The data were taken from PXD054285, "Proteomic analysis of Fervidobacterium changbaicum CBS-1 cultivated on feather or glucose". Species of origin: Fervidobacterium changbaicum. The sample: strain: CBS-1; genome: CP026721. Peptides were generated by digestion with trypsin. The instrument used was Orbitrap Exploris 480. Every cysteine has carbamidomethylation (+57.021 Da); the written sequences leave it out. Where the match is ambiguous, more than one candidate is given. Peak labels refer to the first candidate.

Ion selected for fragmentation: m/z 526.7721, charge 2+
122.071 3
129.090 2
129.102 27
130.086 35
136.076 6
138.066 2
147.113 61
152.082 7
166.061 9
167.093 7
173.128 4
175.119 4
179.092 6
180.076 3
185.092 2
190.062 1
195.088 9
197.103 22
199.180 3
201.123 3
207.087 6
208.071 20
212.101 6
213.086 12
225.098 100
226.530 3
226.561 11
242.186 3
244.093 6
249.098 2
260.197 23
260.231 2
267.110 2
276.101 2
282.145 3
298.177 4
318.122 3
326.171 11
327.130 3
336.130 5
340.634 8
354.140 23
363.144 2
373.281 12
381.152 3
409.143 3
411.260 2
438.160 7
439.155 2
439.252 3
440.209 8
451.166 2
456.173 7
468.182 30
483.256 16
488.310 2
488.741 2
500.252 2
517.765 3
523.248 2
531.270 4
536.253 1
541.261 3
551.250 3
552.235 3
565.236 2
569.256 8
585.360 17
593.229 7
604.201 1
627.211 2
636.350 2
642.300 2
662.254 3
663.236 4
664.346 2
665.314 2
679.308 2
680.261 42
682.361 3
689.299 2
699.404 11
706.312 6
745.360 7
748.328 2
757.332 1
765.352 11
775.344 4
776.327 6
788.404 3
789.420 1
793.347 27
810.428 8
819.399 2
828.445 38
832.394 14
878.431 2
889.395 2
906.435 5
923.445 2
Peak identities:
y1 +K 147.113
y2 +I 260.197
y3 +I 373.281
y4 +D 488.310
y5 +P 585.360
y6 +N 699.404
y7 +E 828.445
y8++ +H 483.256
b2 +SH 225.098
b3 +E 354.140
b4 +N 468.182
b5 +P 565.236
b6 +D 680.261
b6++ 340.634
b7 +I 793.347
b8 +I 906.435
y1-H2O 129.102
y1-NH3 130.086
y2-H2O 242.186
y7-H2O 810.428
b2-H2O 207.087
b3-H2O 336.130
b6-H2O 662.254
b6-NH3 663.236
b7-NH3 776.327
a2 197.103
a7 765.352
a8 878.431
precursor-H2O++ 517.765
int. PD-CO 185.092
int. NP 212.101
int. PD 213.086
int. EN 244.093
int. HE-H2O 249.098
int. HE 267.110
int. PDI 326.171
int. NPD 327.130
int. HEN 381.152
int. PDII 439.252
int. ENPD 456.173
ID: SHENPDIIK - firm
Error: -0.2 ppm; Share of listed intensity explained: 72%; Protein: 4Fe-4S dicluster domain-containing protein (CBS1_09600, A0ABX5QU33); Position in protein: 538-546; Species: Fervidobacterium changbaicum; Observed mass: 1051.530 Da